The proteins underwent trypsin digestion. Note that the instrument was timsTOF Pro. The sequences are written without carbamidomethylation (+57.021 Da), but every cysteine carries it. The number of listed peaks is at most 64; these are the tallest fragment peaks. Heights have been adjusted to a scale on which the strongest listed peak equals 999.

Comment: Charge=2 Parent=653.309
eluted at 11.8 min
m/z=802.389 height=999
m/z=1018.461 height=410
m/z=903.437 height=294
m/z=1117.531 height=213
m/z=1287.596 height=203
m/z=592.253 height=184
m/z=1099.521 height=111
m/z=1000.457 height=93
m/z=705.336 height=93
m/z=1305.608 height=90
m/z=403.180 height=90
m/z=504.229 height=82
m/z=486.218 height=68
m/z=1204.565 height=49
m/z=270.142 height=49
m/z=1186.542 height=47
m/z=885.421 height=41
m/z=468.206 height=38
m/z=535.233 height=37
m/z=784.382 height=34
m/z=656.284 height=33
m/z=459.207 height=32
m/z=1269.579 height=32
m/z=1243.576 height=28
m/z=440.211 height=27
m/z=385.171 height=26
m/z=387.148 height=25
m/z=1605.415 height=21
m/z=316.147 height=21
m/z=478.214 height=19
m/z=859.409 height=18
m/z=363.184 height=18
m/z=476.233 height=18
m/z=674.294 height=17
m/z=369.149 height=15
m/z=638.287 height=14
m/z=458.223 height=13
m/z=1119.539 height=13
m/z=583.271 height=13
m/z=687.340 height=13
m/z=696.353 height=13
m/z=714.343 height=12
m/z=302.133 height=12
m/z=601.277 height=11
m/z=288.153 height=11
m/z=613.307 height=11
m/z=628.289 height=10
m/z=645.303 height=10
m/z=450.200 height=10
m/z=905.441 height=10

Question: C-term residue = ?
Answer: K = lysine.

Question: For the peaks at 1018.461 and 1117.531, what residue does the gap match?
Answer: Between the peaks lies a gap of 99.070, matching valine (V), for which the residue mass is 99.068.

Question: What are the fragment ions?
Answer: y8+ at 802.389; y10+ at 1018.461; y9+ at 903.437; y11+ at 1117.531; y6+ at 592.253; y11-H2O+ at 1099.521; y10-H2O+ at 1000.457; y7+ at 705.336; precursor+ at 1305.608; b4+ at 403.180; b5+ at 504.229; b5-H2O+ at 486.218; y12+ at 1204.565; b3-H2O+ at 270.142; y12-H2O+ at 1186.542; y9-H2O+ at 885.421; y5+ at 535.233; y8-H2O+ at 784.382; internal PLGGD at 440.211; b4-H2O+ at 385.171; internal VDT at 316.147; y4+ at 478.214; y3+ at 363.184; a5+ at 476.233; b6-H2O+ at 583.271; b7-H2O+ at 696.353; internal SVD at 302.133; b6+ at 601.277; b3+ at 288.153

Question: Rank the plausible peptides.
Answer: TSVDTPLGGDSEK
Confidence in the match: 99%

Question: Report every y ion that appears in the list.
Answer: y3, y4, y5, y6, y7, y8, y9, y10, y11 and y12.